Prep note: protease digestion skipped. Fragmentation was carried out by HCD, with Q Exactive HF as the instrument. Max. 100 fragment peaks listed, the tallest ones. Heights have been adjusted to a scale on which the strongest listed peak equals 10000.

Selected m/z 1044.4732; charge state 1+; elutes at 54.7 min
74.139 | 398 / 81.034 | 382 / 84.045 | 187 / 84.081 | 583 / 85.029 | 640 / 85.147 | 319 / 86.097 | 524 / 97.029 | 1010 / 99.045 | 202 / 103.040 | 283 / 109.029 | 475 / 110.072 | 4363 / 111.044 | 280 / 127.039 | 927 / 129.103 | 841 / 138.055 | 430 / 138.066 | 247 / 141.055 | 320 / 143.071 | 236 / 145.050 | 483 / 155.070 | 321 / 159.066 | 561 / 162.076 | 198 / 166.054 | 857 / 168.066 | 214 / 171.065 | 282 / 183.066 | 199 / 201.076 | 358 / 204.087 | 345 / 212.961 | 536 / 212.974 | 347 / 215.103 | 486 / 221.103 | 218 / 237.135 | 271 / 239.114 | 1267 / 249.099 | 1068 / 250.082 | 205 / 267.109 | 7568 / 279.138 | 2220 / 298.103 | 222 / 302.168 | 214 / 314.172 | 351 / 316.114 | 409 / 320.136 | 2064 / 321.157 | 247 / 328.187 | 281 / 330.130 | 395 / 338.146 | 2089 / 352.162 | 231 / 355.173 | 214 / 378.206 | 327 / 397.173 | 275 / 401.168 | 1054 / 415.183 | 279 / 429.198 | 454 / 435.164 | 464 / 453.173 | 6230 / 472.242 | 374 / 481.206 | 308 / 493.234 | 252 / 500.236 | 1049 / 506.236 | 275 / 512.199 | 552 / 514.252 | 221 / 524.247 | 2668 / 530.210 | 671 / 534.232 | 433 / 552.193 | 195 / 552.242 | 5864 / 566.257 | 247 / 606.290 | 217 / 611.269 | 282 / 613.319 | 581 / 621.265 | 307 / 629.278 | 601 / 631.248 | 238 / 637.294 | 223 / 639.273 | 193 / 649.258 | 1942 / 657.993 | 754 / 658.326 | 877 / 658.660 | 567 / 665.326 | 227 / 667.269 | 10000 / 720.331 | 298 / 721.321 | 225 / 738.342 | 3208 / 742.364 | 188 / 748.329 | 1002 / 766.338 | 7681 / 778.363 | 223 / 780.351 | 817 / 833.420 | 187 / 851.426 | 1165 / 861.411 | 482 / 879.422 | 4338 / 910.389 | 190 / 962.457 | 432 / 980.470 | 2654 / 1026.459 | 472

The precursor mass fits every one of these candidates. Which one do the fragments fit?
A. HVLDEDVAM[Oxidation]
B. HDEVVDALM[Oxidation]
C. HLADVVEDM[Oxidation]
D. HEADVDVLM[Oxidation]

(D)

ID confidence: secure
Peak identities:
166.054 → y_1
279.138 → y_2
378.206 → y_3
493.234 → y_4
778.363 → y_7
267.109 → b_2
338.146 → b_3
453.173 → b_4
552.242 → b_5
667.269 → b_6
766.338 → b_7
879.422 → b_8
435.164 → b_4-H2O
534.232 → b_5-H2O
649.258 → b_6-H2O
748.329 → b_7-H2O
861.411 → b_8-H2O
239.114 → a_2
524.247 → a_5
639.273 → a_6
738.342 → a_7
851.426 → a_8
980.470 → precursor-CH4SO
1026.459 → precursor-H2O
215.103 → internal-DV
298.103 → internal-EAD-H2O
314.172 → internal-VDV
316.114 → internal-EAD
328.187 → internal-DVL
330.130 → internal-DVD
401.168 → internal-ADVD
415.183 → internal-EADV
429.198 → internal-DVDV
84.045 → Imm-E-H2O
86.097 → Imm-L/I
110.072 → Imm-H